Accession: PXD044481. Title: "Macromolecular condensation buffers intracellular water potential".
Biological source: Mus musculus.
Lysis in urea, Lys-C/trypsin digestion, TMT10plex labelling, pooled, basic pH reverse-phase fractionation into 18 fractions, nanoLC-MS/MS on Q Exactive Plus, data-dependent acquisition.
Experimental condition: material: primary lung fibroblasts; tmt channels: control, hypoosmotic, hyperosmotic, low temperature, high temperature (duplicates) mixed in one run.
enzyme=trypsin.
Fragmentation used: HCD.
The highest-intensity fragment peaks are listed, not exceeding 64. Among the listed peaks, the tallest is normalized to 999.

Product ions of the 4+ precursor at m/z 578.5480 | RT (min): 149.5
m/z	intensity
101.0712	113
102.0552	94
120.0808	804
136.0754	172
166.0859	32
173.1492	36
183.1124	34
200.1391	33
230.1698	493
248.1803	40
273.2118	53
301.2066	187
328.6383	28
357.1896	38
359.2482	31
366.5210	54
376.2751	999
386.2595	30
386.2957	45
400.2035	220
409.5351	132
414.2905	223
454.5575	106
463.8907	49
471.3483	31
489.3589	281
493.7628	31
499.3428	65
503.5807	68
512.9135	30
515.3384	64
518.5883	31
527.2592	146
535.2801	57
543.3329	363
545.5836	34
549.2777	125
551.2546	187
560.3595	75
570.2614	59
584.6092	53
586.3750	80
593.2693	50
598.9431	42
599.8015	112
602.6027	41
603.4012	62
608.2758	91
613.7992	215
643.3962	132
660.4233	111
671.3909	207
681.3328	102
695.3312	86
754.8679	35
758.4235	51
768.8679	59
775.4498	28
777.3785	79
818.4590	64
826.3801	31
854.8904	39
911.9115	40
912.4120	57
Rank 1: [TMT6plex]-ALEQFLQEYFDGNLK[TMT6plex] and a calcium ion in place of two protons (+37.947 Da), position not fixed by the fragments
Probability correct: 0.90
What each peak is:
101.0712	113	imm(Q)
102.0552	94	imm(E)
120.0808	804	imm(F)
136.0754	172	imm(Y)
166.0859	32	none
173.1492	36	none
183.1124	34	none
200.1391	33	none
230.1698	493	whole tag
248.1803	40	none
273.2118	53	a1
301.2066	187	b1
328.6383	28	none
357.1896	38	none
359.2482	31	y1-NH3
366.5210	54	none
376.2751	999	y1
386.2595	30	none
386.2957	45	a2
400.2035	220	none
409.5351	132	none
414.2905	223	b2
454.5575	106	none
463.8907	49	none
471.3483	31	y2-H2O
489.3589	281	y2
493.7628	31	none
499.3428	65	none
503.5807	68	none
512.9135	30	none
515.3384	64	a3
518.5883	31	none
527.2592	146	none
535.2801	57	none
543.3329	363	b3
545.5836	34	none
549.2777	125	none
551.2546	187	none
560.3595	75	none
570.2614	59	none
584.6092	53	none
586.3750	80	y3-NH3
593.2693	50	none
598.9431	42	none
599.8015	112	none
602.6027	41	none
603.4012	62	y3
608.2758	91	none
613.7992	215	none
643.3962	132	y4-NH3
660.4233	111	y4
671.3909	207	b4
681.3328	102	none
695.3312	86	none
754.8679	35	none
758.4235	51	y5-NH3
768.8679	59	none
775.4498	28	y5
777.3785	79	none
818.4590	64	b5
826.3801	31	none
854.8904	39	none
911.9115	40	none
912.4120	57	none